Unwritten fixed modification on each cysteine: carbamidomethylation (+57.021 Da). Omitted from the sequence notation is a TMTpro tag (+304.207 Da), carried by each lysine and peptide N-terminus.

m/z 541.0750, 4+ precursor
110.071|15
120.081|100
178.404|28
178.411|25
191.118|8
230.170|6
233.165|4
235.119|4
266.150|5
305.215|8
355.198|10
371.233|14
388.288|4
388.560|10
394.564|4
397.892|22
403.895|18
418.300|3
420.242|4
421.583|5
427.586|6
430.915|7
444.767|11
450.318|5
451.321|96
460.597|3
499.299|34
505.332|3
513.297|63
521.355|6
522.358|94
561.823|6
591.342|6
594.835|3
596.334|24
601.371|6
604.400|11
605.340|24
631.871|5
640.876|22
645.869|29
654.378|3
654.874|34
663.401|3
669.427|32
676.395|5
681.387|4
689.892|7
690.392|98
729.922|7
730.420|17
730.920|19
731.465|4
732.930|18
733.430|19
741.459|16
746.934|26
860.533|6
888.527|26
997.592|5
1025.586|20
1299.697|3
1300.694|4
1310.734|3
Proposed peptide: LSVHFHPSVALFAK
Estimated probability: 99%
Formula: C91[13C]14H163N21[15N]4O23
Theoretical neutral mass: 2160.2705 Da
Precursor mass error: +0.2 ppm
Share of listed intensity explained: 70%
Backbone bonds with an ion: 13 of 13
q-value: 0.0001
Species: Homo sapiens
Residues whose order the peaks leave open: none
Peak identities: 110.071 is imm H; 120.081 is imm F; 235.119 is int(HP); 305.215 is whole tag; 355.198 is int(PSVA); 371.233 is b4 2+; 403.895 is b8 3+; 418.300 is b1; 444.767 is b5 2+; 451.321 is y1; 460.597 is b10 3+; 505.332 is b2; 513.297 is b6 2+; 522.358 is y2; 561.823 is b7 2+; 596.334 is b8-H2O 2+; 604.400 is b3; 605.340 is b8 2+; 645.869 is b9-H2O 2+; 654.874 is b9 2+; 669.427 is y3; 681.387 is b10-H2O 2+; 690.392 is b10 2+; 741.459 is b4; 746.934 is b11 2+; 860.533 is a5; 888.527 is b5; 997.592 is a6; 1025.586 is b6

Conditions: Species: Homo sapiens. Protein cleavage by trypsin. Mass spectrometer Orbitrap Fusion Lumos, fragmentation HCD.